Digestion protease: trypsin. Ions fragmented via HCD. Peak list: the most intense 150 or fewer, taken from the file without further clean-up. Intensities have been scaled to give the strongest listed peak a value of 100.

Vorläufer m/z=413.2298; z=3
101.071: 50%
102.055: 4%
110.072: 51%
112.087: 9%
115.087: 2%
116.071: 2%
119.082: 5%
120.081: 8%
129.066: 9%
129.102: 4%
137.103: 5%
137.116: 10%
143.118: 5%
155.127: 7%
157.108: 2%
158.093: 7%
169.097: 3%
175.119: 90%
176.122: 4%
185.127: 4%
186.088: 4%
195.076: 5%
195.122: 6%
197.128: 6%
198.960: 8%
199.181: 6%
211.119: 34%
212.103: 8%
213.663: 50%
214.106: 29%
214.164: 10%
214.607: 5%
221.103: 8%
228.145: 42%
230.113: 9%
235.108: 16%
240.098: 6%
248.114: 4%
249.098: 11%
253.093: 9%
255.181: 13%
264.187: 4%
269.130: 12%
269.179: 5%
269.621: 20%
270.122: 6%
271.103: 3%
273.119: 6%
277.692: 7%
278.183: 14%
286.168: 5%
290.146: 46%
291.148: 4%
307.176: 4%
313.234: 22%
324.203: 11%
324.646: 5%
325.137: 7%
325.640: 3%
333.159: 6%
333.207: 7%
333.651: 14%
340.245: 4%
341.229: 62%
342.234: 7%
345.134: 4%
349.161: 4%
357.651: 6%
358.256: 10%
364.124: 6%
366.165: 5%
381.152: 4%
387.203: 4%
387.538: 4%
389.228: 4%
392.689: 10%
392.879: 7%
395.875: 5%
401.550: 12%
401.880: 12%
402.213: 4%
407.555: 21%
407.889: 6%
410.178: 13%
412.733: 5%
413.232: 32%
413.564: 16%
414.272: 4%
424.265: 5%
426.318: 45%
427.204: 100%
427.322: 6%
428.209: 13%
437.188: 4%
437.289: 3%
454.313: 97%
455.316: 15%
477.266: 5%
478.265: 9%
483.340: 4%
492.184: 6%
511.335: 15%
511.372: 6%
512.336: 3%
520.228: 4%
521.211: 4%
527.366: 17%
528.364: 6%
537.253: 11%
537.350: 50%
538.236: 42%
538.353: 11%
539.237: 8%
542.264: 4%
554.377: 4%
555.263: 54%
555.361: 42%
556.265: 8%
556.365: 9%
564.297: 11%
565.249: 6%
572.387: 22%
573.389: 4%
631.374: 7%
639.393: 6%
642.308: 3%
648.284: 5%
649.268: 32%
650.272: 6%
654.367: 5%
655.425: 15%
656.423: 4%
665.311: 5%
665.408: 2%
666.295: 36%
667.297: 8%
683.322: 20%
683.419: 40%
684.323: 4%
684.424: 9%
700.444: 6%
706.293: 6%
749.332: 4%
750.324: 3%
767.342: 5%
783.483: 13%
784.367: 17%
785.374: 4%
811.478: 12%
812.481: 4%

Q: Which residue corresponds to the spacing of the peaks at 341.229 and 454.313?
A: Taking the difference yields 113.084, in agreement with leucine or isoleucine (L/I), residue mass 113.084.

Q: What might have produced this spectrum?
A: ARLITQQHDR, 99%

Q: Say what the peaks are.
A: 101.071 is immonium Q, 110.072 is immonium H, 112.087 is immonium R-NH3, 157.108 is y1-H2O, 158.093 is y1-NH3, 175.119 is y1, 176.122 is y1 iso1, 211.119 is b2-NH3, 212.103 is int(TQ-H2O), 214.106 is y3^2+, 214.607 is y3^2+ iso1, 228.145 is b2, 230.113 is int(TQ), 253.093 is int(HD), 269.130 is y4-H2O^2+, 269.179 is b5-H2O^2+, 269.621 is y4-NH3^2+, 270.122 is y4-NH3^2+ iso1, 273.119 is y2-NH3, 278.183 is b5^2+, 290.146 is y2, 291.148 is y2 iso1, 313.234 is a3, 324.203 is b3-NH3, 333.159 is y5-H2O^2+, 333.207 is b6-H2O^2+, 333.651 is y5-NH3^2+, 341.229 is b3, 342.234 is b3 iso1, 381.152 is int(QHD), 392.689 is y6^2+, 407.555 is p-NH3^3+, 407.889 is p-NH3^3+ iso1, 410.178 is y3-NH3, 413.232 is p^3+, 413.564 is p^3+ iso1, 426.318 is a4, 427.204 is y3, 427.322 is a4 iso1, 428.209 is y3 iso1, 437.289 is b4-NH3, 454.313 is b4, 455.316 is b4 iso1, 527.366 is a5, 528.364 is a5 iso1, 537.253 is y4-H2O, 537.350 is b5-H2O, 538.236 is y4-NH3, 538.353 is b5-H2O iso1, 539.237 is y4-NH3 iso1, 555.263 is y4, 555.361 is b5, 556.265 is y4 iso1, 556.365 is b5 iso1, 655.425 is a6, 656.423 is a6 iso1, 665.311 is y5-H2O, 665.408 is b6-H2O, 666.295 is y5-NH3, 667.297 is y5-NH3 iso1, 683.322 is y5, 683.419 is b6, 684.323 is y5 iso1, 684.424 is b6 iso1, 767.342 is y6-NH3, 783.483 is a7, 784.367 is y6, 785.374 is y6 iso1, 811.478 is b7, 812.481 is b7 iso1